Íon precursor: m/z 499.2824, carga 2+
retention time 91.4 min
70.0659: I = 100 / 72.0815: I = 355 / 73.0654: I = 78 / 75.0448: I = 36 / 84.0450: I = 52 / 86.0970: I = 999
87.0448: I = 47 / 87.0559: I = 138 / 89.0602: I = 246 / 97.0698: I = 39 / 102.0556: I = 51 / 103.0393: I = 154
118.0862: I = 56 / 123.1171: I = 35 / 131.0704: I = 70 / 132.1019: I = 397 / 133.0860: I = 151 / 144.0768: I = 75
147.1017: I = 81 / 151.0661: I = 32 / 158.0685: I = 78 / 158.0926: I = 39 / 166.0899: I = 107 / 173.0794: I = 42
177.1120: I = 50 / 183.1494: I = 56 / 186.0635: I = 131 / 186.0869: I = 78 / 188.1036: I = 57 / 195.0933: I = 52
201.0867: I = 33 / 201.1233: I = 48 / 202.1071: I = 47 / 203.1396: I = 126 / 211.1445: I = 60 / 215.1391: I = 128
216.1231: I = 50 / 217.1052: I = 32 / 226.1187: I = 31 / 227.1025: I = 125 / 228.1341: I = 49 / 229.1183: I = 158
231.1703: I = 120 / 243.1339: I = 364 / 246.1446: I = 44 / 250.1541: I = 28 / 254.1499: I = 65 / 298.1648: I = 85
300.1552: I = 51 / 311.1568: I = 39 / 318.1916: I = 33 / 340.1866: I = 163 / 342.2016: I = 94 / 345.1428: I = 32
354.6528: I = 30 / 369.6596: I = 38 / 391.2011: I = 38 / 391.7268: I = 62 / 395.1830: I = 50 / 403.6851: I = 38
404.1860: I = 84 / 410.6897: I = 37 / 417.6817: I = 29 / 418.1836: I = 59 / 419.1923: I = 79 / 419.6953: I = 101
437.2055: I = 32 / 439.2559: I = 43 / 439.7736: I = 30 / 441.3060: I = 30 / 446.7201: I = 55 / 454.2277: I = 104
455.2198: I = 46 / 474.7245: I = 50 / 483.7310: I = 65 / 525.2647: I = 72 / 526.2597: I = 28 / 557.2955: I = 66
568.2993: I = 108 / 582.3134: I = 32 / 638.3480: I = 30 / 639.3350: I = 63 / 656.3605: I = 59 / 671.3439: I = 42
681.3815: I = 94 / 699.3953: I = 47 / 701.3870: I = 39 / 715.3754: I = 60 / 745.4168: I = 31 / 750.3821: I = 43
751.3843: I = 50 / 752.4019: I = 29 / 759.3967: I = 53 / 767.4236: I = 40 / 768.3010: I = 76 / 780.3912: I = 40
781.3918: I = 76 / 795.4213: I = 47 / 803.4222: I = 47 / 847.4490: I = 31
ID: LEVPEINAL - 85% or VELPIEANL - 15%
Elemental formula: C45H76N10O15
Precursor mass error: +1.1 ppm
Explained intensity: 44%
Taxon: Homo sapiens
Residues the ladder does not order: L1-E2
Annotated peaks (top candidate): 132.1019 (y1); 203.1396 (y2); 656.3605 (y6); 243.1339 (b2); 342.2016 (b3); 439.2559 (b4); 568.2993 (b5); 681.3815 (b6); 795.4213 (b7); 300.1552 (y3-NH3); 638.3480 (y6-H2O); 639.3350 (y6-NH3); 215.1391 (a2); 340.1866 (int. PEI); 454.2277 (int. PEIN); 525.2647 (int. PEINA); 70.0659 (imm(P)); 72.0815 (imm(V)); 84.0450 (imm(E-H2O)); 86.0970 (imm(L/I)); 87.0559 (imm(N)); 102.0556 (imm(E))

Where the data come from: The specimen is from Homo sapiens. Conditions of this sample: strain: HMy2.C1R transfected with HLA-B*40:02; material: B lymphoblastoid cells; extract: HLA class I-bound peptides (W6/32 immunoaffinity, acid elution). These are peptides measured without any protease digest. MS2 spectra: HCD, acquired on Q Exactive.